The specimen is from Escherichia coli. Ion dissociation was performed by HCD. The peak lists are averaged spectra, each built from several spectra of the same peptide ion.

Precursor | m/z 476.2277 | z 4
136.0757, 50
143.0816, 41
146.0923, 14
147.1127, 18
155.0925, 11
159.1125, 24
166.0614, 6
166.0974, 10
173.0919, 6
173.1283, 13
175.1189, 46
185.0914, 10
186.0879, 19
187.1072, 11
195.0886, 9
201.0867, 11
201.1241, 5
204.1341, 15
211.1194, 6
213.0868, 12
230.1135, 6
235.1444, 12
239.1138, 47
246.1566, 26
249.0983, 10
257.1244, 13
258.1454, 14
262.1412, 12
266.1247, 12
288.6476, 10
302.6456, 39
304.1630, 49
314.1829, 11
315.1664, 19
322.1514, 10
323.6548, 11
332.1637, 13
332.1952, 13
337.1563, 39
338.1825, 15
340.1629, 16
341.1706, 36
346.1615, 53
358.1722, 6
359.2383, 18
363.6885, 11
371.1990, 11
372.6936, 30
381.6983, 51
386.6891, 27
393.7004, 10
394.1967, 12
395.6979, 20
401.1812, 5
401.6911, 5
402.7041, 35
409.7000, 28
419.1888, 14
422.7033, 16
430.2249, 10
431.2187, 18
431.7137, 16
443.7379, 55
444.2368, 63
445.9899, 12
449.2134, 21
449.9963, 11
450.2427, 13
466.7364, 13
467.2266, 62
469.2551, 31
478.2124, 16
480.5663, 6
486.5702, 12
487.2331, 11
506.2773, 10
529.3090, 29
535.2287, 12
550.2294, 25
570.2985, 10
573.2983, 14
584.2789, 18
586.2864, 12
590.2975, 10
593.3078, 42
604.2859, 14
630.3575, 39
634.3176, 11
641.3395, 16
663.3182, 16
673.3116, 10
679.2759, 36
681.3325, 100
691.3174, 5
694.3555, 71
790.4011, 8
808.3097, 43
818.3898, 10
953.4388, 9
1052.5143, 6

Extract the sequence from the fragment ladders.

Neutral mass 1900.882 Da (precursor m/z 476.2277, 4+).

y ladder as read from the C-terminus, with water plus a proton (19.018) as the base:
y1 147.1127: +128.0949 = K
y2 204.1341: +57.0214 = G
y3 332.1952: +128.0611 = Q
y4 469.2551: +137.0599 = H
y5 584.2789: +115.0238 = D
y6 681.3325: +97.0536 = P
y7 818.3898: +137.0573 = H
Taking the last y ion from MH+ leaves 1083.50 = a gap (residues unknown)

From the N-terminus, the b series, with one proton (1.007) as its origin:
b2 239.1138: +238.1065 = possibly H + T
b3 338.1825: +99.0687 = V
b4 467.2266: +129.0441 = E
b5 604.2859: +137.0593 = H
b6 691.3174: +87.0315 = S
b8 953.4388: +262.1214 = possibly V + Y

The complement of y 818.3898 lies 131.07 from b 953.4388: a gap (residues unknown)

These singly charged ions give only part of the sequence: (238.1065 Da)VEHS(262.1214 Da)(131.07 Da)HPDHQGK.

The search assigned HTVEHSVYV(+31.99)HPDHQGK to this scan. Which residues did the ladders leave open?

238.1065 Da is HT, whose residues add up to 238.107.
262.1214 Da is VY, whose residues add up to 262.132.
131.07 Da is V(+31.99), whose residues add up to 131.058.
Peptide mass: 1900.882 Da (calculated).

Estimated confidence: 99%
Fragment matches:
ion	m/z
imm. Y	136.08
y1	147.11
y2-17	187.11
y2	204.13
a2	211.12
b2	239.11
b5^2	302.65
y3-18	314.18
y3-17	315.17
y6-18^2	332.16
y3	332.20
b6-18^2	337.16
b3	338.18
y6^2	341.17
b6^2	346.16
b7-18^2	386.69
internal-VYV(+31.99)	394.20
b7^2	395.70
y7-17^2	401.18
y7^2	409.70
b4-18	449.21
b4	467.23
y4	469.26
internal-PDHQ	478.21
internal-HSVY	487.23
internal-PDHQG	535.23
y5	584.28
b5	604.29
y6-18	663.32
b6-18	673.31
y6	681.33
b6	691.32
y7	818.39
b8	953.44